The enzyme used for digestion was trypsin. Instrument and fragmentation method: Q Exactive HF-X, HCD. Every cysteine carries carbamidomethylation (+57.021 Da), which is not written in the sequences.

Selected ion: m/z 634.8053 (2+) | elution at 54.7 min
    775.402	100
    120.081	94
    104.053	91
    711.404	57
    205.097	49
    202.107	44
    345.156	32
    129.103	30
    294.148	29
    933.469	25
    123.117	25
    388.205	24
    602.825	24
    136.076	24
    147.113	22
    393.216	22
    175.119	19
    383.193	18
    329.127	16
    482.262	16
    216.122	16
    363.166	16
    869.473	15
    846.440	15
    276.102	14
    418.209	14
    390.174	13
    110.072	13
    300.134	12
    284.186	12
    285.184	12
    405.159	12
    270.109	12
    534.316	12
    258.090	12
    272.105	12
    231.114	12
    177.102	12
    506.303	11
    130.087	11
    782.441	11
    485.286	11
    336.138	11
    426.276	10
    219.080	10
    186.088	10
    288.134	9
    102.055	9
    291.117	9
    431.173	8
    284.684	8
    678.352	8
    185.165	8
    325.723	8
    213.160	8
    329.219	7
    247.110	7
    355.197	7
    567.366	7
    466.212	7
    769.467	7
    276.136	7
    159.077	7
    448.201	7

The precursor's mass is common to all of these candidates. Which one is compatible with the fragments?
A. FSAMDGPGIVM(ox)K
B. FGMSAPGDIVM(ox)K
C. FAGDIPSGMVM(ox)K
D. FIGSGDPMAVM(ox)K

Which one? B, FGMSAPGDIVM(ox)K. Number of matched b and y ions: 4 for A, 11 for B, 5 for C and 3 for D.

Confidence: firm
Identified fragments:
y(1) 147.11
y(2) 294.15
y(3) 393.22
y(4) 506.30
y(6) 678.35
y(7) 775.40
y(7)²⁺ 388.21
y(8) 846.44
y(9) 933.47
b(2) 205.10
b(3) 336.14
y(1)-H2O 129.10
y(1)-NH3 130.09
y(2)-H2O 276.14
y(3)-CH4SO 329.22
y(7)-CH4SO 711.40
y(8)-CH4SO 782.44
y(9)-CH4SO 869.47
b(4)-H2O 405.16
a(2) 177.10
internal SA 159.08
internal IV-CO 185.17
internal IV 213.16
internal MS 219.08
internal VM(ox) 247.11
internal GMS-H2O 258.09
internal PGD 270.11
internal GMS 276.10
internal PGDI 383.19
internal PGDIV 482.26
immonium M 104.05
immonium F 120.08